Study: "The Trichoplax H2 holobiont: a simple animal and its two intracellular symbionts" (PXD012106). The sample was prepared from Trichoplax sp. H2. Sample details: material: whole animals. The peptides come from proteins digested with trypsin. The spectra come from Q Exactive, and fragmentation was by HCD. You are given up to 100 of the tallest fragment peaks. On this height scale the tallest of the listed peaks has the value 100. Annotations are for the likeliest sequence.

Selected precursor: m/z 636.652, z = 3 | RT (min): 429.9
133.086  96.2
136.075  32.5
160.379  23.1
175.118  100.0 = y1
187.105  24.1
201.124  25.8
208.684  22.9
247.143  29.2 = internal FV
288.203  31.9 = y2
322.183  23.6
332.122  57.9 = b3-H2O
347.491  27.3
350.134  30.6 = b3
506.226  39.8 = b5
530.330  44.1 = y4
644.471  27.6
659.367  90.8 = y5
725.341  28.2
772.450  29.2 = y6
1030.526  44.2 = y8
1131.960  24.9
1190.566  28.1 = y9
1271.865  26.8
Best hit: DSFVGIVC[Carbamidomethyl]EELEEIIR - near certain, 99%
Modified residues: carbamidomethylation on C8
Calculated monoisotopic mass: 1906.9346 Da
Share of listed intensity explained: 58%
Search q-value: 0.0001
Order taken from the database: D1-F3, V4-G5, I6-V7, E13-I14